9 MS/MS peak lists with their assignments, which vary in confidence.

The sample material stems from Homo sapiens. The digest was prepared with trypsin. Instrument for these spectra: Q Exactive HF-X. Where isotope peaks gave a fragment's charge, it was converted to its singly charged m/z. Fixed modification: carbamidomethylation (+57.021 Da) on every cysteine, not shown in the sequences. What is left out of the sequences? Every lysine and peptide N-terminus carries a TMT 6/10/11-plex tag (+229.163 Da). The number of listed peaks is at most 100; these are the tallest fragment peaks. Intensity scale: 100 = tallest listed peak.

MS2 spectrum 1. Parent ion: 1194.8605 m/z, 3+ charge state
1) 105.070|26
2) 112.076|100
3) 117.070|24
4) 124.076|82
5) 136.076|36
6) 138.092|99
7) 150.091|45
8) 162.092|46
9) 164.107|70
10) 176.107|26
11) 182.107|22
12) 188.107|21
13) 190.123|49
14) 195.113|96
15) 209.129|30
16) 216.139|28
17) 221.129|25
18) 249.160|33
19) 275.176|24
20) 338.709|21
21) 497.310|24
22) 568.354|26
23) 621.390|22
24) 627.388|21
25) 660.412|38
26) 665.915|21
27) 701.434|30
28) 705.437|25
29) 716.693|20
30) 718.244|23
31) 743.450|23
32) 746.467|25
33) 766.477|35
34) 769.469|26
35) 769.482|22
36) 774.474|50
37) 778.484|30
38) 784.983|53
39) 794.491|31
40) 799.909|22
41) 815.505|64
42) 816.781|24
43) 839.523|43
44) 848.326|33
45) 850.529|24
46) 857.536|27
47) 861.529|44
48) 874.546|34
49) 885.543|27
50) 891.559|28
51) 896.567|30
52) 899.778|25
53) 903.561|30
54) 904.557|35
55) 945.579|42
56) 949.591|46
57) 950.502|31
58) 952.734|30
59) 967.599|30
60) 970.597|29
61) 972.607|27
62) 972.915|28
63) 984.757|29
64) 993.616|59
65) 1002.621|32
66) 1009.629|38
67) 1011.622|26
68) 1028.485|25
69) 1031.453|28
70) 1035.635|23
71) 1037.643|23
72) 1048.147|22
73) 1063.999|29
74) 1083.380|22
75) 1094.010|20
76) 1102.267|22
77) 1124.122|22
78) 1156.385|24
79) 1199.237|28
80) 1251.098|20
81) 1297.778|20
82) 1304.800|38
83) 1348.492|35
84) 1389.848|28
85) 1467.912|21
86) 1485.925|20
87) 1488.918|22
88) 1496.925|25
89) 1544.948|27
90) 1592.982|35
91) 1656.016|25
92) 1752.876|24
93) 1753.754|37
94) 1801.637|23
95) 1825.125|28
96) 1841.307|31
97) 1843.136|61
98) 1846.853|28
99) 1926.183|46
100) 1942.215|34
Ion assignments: -
Proposed peptide: none found

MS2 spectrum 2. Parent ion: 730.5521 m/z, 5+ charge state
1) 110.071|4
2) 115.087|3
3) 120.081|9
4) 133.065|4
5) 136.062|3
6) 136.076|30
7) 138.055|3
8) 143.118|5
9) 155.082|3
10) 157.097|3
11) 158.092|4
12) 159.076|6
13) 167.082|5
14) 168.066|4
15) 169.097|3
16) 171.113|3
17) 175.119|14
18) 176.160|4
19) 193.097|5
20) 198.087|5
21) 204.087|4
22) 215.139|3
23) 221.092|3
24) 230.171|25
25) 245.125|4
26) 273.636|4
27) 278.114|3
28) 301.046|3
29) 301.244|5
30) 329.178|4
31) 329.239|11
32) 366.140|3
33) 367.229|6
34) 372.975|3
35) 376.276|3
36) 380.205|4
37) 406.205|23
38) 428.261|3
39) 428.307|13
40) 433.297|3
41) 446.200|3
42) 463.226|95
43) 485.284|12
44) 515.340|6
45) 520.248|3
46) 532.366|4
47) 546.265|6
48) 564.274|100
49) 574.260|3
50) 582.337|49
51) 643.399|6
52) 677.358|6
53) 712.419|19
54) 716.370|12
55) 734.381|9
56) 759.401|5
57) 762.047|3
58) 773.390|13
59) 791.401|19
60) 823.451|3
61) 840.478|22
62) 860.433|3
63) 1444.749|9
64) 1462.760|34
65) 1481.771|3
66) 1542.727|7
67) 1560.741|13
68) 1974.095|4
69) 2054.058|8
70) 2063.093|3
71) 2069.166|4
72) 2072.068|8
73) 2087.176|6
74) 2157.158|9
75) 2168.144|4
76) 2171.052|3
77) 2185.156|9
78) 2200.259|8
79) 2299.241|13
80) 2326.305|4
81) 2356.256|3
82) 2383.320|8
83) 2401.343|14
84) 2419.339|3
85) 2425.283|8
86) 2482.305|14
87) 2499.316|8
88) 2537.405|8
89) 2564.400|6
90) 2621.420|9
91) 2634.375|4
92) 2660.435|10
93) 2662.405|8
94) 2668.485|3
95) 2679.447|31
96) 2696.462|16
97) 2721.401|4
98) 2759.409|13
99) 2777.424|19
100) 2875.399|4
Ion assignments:
136.076 immonium Y
143.118 internal LG-28
155.082 internal PG
158.092 y1-17
159.076 internal TG
171.113 internal LG
175.119 y1
193.097 internal GY-28
215.139 internal LT
221.092 internal GY
230.171 cleaved tag
245.125 y2-17
273.636 y6-18^2
278.114 internal GYG
301.244 a1
329.239 b1
406.205 y4
428.307 b2
446.200 y5-17
463.226 y5
515.340 b3
546.265 y6-18
564.274 y6
643.399 b4
677.358 y7
712.419 b5-98
734.381 y8
773.390 y9-18
791.401 y9
840.478 b6-98
Proposed peptide: VVSQS[Phospho]QPGS[Phospho]RSSSPGKLLGS[Phospho]GYGGLTGGSSR
Conf.: 0.15
Close rivals: VVSQS[Phospho]QPGSRS[Phospho]SSPGKLLGS[Phospho]GYGGLTGGSSR (prob. 0.15); VVSQS[Phospho]QPGS[Phospho]RSSS[Phospho]PGKLLGSGYGGLTGGSSR (prob. 0.15); VVSQS[Phospho]QPGSRS[Phospho]SS[Phospho]PGKLLGSGYGGLTGGSSR (prob. 0.15)
Positional isomers that this scan does not fully resolve.

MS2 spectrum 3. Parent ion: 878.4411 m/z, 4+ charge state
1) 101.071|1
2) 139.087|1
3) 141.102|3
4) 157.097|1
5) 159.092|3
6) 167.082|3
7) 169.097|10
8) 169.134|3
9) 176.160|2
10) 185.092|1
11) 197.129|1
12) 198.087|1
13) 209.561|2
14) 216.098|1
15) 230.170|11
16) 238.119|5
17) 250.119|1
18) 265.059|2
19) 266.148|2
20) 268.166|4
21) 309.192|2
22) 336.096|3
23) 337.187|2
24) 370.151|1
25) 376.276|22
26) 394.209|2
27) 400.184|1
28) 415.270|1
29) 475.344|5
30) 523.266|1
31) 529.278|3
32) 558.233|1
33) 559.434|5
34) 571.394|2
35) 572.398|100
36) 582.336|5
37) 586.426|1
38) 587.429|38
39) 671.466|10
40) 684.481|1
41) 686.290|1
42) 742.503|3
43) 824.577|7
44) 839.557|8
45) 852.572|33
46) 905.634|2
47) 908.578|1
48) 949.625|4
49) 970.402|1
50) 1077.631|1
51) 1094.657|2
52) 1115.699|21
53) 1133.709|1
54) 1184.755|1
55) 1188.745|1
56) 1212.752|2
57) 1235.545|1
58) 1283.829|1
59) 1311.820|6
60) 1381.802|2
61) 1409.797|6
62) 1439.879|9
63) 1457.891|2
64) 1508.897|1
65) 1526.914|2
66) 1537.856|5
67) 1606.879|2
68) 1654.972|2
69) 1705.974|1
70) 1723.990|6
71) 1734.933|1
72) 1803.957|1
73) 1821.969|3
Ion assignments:
101.071 immonium Q
141.102 internal PA-28
157.097 internal PS-28
159.092 immonium W
167.082 internal PS-18
169.097 internal PA
169.134 internal PV-28
185.092 internal PS
197.129 internal PV
198.087 internal QS-18
216.098 internal QS
230.170 cleaved tag
265.059 internal PS[Phospho]
266.148 internal PPA
268.166 internal PAV
336.096 internal S[Phospho]PA
376.276 y1
400.184 internal PSTN
475.344 y2
558.233 internal PPS[Phospho]PV
559.434 a1
572.398 y3
587.429 b1
671.466 y4
684.481 b2
686.290 internal PPS[Phospho]PVQ
742.503 y5
824.577 a4
839.557 y6
852.572 b4
908.578 y7-98
949.625 b5
1094.657 y8-98
1115.699 b7-98
1212.752 b8-98
1311.820 b9-98
1381.802 a9
1409.797 b9
1439.879 b10-98
1526.914 b11-98
1537.856 b10
1606.879 b11-18
1654.972 b12-98
1734.933 b12-18
1821.969 b13-98
Proposed peptide: KPPAPPS[Phospho]PVQSQS[Phospho]PSTNWS[Phospho]PAVPVK
Conf.: 0.75
Close rivals: KPPAPPS[Phospho]PVQS[Phospho]QSPSTNWS[Phospho]PAVPVK (prob. 0.10); KPPAPPS[Phospho]PVQSQSPS[Phospho]TNWS[Phospho]PAVPVK (prob. 0.05)
Positional isomers that this scan does not fully resolve.
Taxon: Homo sapiens

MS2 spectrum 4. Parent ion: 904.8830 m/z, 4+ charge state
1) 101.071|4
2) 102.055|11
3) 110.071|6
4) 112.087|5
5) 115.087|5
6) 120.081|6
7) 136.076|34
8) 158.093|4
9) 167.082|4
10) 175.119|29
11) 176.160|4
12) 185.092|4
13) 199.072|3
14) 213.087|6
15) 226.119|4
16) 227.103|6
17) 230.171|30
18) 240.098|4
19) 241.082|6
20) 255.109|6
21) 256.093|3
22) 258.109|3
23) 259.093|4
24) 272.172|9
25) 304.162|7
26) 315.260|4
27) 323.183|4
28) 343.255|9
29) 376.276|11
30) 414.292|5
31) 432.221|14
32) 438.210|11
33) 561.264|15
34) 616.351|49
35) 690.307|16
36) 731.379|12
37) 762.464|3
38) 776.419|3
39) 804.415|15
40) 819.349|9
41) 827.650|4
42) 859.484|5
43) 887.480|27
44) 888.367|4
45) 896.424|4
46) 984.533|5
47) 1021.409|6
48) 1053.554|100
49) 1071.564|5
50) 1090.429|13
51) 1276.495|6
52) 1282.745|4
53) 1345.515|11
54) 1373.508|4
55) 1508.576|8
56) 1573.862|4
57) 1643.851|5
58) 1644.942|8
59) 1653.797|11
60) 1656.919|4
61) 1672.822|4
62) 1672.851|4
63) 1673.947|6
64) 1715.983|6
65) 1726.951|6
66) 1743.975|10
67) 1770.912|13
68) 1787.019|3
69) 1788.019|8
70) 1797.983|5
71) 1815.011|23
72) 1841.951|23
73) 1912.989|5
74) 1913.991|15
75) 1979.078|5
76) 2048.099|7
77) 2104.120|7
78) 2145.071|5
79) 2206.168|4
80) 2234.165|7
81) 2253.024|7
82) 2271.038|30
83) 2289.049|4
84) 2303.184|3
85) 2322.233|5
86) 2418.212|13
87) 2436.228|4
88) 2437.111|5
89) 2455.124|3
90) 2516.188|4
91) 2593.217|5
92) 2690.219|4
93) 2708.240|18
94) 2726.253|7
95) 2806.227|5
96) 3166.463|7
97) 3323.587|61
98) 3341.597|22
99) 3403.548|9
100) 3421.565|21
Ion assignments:
101.071 immonium Q
102.055 immonium E
112.087 immonium R-17
136.076 immonium Y
158.093 y1-17
175.119 y1
230.171 cleaved tag
240.098 internal EQ-18
241.082 internal EE-18
258.109 internal EQ
259.093 internal EE
304.162 y2
315.260 a1
343.255 b1
414.292 b2
432.221 y3
561.264 y4
616.351 b4
690.307 y5
731.379 b5
819.349 y6
859.484 a6
887.480 b6
888.367 y7-18
984.533 b7
1021.409 y8
1053.554 b8-98
1090.429 y9-98
1276.495 y11-98
1573.862 b13-98
1743.975 b15-98
1770.912 b14
1815.011 b16-98
1841.951 b15
1912.989 b16
2145.071 b18-98
Proposed peptide: LASDDRPS[Phospho]PPRGLVAAYS[Phospho]GES[Phospho]DSEEEQER
Conf.: 0.85
Close rivals: LASDDRPS[Phospho]PPRGLVAAYS[Phospho]GESDS[Phospho]EEEQER (prob. 0.10)
Positional isomers that this scan does not fully resolve.
Calculated mass: 3615.5008 Da | Taxon: Homo sapiens | Order not shown by the fragments: S3-D4, S8-V14, Y17-S21, D22-S23

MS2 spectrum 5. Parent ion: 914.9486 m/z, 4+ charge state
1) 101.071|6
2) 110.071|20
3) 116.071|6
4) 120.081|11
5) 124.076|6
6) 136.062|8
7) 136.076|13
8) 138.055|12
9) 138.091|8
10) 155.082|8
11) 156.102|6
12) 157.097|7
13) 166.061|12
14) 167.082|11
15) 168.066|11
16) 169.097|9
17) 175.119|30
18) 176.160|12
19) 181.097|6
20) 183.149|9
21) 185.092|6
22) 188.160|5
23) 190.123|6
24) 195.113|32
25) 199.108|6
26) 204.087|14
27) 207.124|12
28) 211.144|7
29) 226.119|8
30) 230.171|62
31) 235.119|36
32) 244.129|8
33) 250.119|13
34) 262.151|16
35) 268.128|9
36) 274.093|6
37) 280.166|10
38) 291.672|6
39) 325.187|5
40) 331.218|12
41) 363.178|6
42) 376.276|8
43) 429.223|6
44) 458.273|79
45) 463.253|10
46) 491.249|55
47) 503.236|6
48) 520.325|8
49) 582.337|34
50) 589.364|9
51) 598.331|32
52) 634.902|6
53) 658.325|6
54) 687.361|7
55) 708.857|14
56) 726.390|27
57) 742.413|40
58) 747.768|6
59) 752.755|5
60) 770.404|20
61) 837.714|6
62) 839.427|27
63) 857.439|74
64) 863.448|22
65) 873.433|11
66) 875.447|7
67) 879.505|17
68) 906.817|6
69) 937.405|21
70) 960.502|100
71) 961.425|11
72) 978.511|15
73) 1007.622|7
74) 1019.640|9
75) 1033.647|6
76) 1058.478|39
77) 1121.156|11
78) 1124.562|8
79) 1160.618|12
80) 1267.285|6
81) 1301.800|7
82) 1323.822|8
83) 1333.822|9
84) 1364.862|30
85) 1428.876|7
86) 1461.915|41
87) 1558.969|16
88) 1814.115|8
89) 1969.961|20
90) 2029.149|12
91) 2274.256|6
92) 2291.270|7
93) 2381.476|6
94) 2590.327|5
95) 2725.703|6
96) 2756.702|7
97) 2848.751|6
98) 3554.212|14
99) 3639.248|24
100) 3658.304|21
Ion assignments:
101.071 immonium Q
110.071 immonium H
175.119 y1
230.171 cleaved tag
262.151 y2
325.187 internal PLN
331.218 b1
363.178 internal PHQ
458.273 y4
463.253 a2
491.249 b2
598.331 y6-98
726.390 y7-98
770.404 b5-98
857.439 b6-98
863.448 y8-98
937.405 b6-18
960.502 y9-98
961.425 y8
1058.478 y9
1160.618 y11-98
2029.149 y17-98
Proposed peptide: TCPS[Phospho]LSPTS[Phospho]PLNNKGILSLPHQAS[Phospho]PVSR
Conf.: 0.65
Close rivals: TCPSLS[Phospho]PTS[Phospho]PLNNKGILSLPHQAS[Phospho]PVSR (prob. 0.10); TCPS[Phospho]LSPT[Phospho]SPLNNKGILSLPHQAS[Phospho]PVSR (prob. 0.05)
Positional isomers that this scan does not fully resolve.
Taxon: Homo sapiens

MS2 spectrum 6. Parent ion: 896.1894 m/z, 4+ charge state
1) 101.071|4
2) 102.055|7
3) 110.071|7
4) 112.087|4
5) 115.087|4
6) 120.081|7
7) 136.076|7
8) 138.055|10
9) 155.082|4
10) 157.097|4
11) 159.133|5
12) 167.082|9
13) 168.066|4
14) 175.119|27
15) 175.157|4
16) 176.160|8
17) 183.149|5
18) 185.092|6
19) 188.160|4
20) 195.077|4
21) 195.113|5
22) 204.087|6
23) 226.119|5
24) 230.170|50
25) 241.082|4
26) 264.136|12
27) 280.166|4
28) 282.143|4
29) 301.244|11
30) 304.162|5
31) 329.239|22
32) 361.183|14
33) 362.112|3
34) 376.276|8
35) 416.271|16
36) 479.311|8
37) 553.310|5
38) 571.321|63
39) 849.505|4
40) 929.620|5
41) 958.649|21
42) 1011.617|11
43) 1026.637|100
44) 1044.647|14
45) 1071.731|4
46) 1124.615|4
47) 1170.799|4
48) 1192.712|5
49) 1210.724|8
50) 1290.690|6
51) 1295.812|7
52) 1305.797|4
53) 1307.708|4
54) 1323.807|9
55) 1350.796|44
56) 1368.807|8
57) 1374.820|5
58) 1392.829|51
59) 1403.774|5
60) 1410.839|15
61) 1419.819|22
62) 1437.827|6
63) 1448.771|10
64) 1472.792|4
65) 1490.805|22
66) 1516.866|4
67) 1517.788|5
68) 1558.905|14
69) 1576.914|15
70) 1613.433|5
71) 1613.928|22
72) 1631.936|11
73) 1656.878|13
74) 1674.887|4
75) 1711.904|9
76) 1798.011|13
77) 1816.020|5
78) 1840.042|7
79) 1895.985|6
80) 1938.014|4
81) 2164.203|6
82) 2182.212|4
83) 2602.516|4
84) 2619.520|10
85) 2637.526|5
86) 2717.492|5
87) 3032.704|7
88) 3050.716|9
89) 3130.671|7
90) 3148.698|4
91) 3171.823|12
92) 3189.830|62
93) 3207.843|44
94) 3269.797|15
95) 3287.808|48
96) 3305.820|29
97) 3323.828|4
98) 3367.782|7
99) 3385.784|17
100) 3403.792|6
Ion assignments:
102.055 immonium E
112.087 immonium R-17
175.119 y1
230.170 cleaved tag
264.136 internal PPS-18
282.143 internal PPS
301.244 a1
304.162 y2
329.239 b1
361.183 y3
362.112 internal PS[Phospho]P
416.271 b2
479.311 b5^2
553.310 y5-18
571.321 y5
1011.617 y7-98
1026.637 b6-98
1124.615 b6
1210.724 b8-98
1290.690 b8-18
1323.807 b9-98
1350.796 y10-98
1403.774 b9-18
1437.827 y11-98
1448.771 y10
1490.805 b10-98
1517.788 y11-18
1631.936 y13-98
1711.904 y13-18
1895.985 y15-98
Proposed peptide: VSPSKS[Phospho]PSLS[Phospho]PS[Phospho]PPSPLEKT[Phospho]PLGER
Conf.: 0.25
Close rivals: VSPSKS[Phospho]PSLS[Phospho]PSPPS[Phospho]PLEKT[Phospho]PLGER (prob. 0.25); VSPSKSPS[Phospho]LS[Phospho]PS[Phospho]PPSPLEKT[Phospho]PLGER (prob. 0.15); VSPSKSPS[Phospho]LS[Phospho]PSPPS[Phospho]PLEKT[Phospho]PLGER (prob. 0.15)
Positional isomers that this scan does not fully resolve.
Taxon: Homo sapiens

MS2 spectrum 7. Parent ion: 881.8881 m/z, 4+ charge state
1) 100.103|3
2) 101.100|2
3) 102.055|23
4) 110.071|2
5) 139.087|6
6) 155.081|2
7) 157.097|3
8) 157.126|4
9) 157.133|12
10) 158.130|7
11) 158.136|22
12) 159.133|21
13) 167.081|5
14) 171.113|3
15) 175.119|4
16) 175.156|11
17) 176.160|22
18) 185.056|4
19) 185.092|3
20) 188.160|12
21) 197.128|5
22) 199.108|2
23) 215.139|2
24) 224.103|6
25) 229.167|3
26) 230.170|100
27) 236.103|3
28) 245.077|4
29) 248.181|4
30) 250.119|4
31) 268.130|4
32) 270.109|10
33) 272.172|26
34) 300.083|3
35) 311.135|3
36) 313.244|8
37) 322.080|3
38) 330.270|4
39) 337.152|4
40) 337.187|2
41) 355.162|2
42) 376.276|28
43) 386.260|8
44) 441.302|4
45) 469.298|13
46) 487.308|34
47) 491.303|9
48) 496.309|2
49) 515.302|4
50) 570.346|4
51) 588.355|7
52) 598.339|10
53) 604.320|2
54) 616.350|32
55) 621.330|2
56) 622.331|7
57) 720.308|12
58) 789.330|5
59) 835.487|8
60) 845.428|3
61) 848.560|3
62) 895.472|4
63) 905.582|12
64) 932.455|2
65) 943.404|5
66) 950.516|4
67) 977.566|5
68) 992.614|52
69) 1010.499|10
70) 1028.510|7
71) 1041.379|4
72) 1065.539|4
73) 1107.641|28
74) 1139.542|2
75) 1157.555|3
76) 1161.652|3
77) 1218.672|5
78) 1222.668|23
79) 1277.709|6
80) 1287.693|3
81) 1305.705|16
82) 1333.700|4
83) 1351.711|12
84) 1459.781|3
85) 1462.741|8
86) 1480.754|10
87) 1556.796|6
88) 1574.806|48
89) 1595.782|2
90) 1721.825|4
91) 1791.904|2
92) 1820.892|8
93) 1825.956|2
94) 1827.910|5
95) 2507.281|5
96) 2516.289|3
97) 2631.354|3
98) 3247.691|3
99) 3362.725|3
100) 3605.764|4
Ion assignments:
102.055 immonium E
175.119 y1
230.170 cleaved tag
272.172 y2
622.331 y6-98
720.308 y6
789.330 y7-98
943.404 y9-98
977.566 b5
1041.379 y9
1161.652 b7
1218.672 b8
1277.709 a9
1287.693 b9-18
1305.705 b9
1459.781 b11
1556.796 b12-18
1574.806 b12
1827.910 b15-98
Proposed peptide: EKSSSPSGSPGDPS[Phospho]SPTSSVSPGS[Phospho]PPSS[Phospho]PR
Conf.: 0.30
Close rivals: EKSSSPSGSPGDPSSPTSSVS[Phospho]PGS[Phospho]PPS[Phospho]SPR (prob. 0.25); EKSSSPSGSPGDPSS[Phospho]PTSSVSPGS[Phospho]PPS[Phospho]SPR (prob. 0.20); EKSSSPSGSPGDPS[Phospho]SPTSSVSPGS[Phospho]PPS[Phospho]SPR (prob. 0.05)
Positional isomers that this scan does not fully resolve.

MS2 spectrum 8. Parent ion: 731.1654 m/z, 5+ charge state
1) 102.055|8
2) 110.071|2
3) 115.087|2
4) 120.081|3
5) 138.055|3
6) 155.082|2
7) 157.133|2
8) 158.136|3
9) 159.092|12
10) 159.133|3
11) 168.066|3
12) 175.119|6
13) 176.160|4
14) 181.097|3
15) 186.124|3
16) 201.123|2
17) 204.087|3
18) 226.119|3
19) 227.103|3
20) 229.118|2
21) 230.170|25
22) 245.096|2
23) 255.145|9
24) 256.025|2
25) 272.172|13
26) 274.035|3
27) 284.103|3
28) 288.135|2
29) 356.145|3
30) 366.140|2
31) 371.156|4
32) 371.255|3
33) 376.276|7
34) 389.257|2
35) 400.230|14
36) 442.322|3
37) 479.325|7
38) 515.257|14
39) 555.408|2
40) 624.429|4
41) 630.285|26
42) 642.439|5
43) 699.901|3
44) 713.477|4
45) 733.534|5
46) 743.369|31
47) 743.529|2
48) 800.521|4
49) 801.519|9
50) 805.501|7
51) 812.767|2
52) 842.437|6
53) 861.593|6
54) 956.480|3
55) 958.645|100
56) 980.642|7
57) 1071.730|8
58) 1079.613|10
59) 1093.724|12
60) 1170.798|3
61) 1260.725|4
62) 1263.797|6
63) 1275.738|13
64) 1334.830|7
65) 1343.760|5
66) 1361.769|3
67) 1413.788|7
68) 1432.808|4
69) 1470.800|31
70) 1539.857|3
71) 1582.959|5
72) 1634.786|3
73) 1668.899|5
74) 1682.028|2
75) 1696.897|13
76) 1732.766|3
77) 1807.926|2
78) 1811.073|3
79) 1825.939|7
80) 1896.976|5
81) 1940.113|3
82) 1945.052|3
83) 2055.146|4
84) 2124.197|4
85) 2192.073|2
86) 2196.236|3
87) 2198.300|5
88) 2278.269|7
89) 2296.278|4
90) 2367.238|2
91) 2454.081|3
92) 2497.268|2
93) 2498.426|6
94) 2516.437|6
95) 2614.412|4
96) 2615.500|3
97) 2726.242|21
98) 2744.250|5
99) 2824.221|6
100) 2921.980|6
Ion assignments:
102.055 immonium E
159.092 immonium W
175.119 y1
230.170 cleaved tag
255.145 y2-17
272.172 y2
400.230 y3
515.257 y4
630.285 y5
743.369 y6
743.529 b2
842.437 y7
956.480 y8
980.642 b5-98
1093.724 b6-98
1260.725 b7-98
1361.769 b8-98
1432.808 b9-98
Proposed peptide: KRPAS[Phospho]LS[Phospho]TAPS[Phospho]EKGATWNVLDDQPR
Conf.: 0.40
Close rivals: KRPAS[Phospho]LS[Phospho]TAPSEKGAT[Phospho]WNVLDDQPR (prob. 0.25); KRPAS[Phospho]LST[Phospho]APS[Phospho]EKGATWNVLDDQPR (prob. 0.15); KRPAS[Phospho]LST[Phospho]APSEKGAT[Phospho]WNVLDDQPR (prob. 0.10)
Positional isomers that this scan does not fully resolve.
Taxon: Homo sapiens

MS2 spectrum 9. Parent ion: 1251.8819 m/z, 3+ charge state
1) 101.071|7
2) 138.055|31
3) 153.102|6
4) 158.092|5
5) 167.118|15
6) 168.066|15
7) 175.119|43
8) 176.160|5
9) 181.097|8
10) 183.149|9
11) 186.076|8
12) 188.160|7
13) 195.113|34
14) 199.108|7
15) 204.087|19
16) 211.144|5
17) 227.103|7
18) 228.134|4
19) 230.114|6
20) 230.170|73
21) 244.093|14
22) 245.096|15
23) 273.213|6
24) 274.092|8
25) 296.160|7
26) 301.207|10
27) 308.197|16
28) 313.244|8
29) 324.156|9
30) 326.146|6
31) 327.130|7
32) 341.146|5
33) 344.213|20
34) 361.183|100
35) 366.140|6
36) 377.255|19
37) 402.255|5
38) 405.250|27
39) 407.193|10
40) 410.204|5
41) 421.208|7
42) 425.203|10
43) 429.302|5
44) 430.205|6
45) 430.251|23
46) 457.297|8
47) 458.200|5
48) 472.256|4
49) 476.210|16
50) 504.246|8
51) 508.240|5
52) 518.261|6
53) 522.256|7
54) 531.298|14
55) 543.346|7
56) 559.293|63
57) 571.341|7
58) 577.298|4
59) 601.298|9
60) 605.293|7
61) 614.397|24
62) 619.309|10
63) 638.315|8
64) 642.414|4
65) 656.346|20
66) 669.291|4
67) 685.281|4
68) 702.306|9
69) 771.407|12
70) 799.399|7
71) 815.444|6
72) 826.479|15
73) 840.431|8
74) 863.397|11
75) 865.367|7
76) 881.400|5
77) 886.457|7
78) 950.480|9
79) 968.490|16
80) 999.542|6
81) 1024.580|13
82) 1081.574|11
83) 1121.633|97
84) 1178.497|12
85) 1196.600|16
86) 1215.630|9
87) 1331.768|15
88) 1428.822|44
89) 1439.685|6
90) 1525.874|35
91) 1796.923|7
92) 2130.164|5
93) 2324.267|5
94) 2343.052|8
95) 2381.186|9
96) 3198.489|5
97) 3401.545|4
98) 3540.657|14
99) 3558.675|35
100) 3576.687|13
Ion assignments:
158.092 y1-17
175.119 y1
181.097 y3^2
230.170 cleaved tag
344.213 b1
361.183 y3
429.302 a2
457.297 b2
458.200 y4-18
476.210 y4
543.346 a3
571.341 b3
685.281 y6-17
702.306 y6
865.367 y7
886.457 b6
999.542 b7
1178.497 y10
1215.630 b9-18
1796.923 b14-18
Proposed peptide: NLNNSNLFSPVNRDS[Phospho]ENLAS[Phospho]PSEYPEN[Deamidated]GER
Conf.: 0.70